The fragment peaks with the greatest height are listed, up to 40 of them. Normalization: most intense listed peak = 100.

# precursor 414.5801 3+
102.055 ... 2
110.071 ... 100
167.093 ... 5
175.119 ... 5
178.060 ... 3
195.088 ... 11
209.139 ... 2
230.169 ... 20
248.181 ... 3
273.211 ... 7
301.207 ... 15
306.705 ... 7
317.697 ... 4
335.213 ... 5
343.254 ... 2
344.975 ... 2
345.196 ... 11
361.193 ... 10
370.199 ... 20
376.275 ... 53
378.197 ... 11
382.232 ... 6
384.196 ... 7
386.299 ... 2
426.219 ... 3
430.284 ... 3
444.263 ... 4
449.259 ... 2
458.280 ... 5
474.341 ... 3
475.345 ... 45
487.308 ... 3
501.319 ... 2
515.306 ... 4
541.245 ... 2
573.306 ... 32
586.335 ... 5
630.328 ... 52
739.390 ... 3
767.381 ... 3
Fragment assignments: y(1) (376.275) | y(2) (475.345) | y(3)++ (306.705) | y(4)++ (335.213) | b(1) (345.196) | b(2) (458.280) | b(3) (573.306) | b(4) (630.328) | b(5) (767.381) | b(5)++ (384.196) | a(2) (430.284) | a(5) (739.390) | int GH-CO (167.093) | int GH (195.088) | Imm-H (110.071) | whole tag (230.169)
Candidates:
  [TMT6plex]-DIN[Deamidated]GHVK[TMT6plex] (99%)
PTMs: a TMT 6/10/11-plex tag on the N-terminus, deamidation on N3 and a TMT 6/10/11-plex tag on K7
Elemental formula: C49[13C]8H94N12[15N]2O16
Theoretical neutral mass: 1240.7181 Da
Intensity explained: 75%
Cleavages seen: 6 of 6
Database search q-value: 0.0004
Protein match: Telomere-associated protein RIF1 (RIF1, E1C2U2)
Location: 505-511
Protein's organism: Gallus gallus
Residues whose order the peaks leave open: none

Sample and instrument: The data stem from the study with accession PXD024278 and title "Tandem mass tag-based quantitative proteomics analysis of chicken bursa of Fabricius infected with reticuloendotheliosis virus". The sample material stems from Gallus gallus. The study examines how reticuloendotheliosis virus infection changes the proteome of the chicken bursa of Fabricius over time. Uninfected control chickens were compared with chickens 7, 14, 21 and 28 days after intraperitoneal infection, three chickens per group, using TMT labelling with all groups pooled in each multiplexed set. Experimental condition: strain: specific-pathogen-free chicken; material: bursa of Fabricius; fraction: 5. Proteins were proteolysed with trypsin. Spectra were recorded on Q Exactive Plus using HCD fragmentation.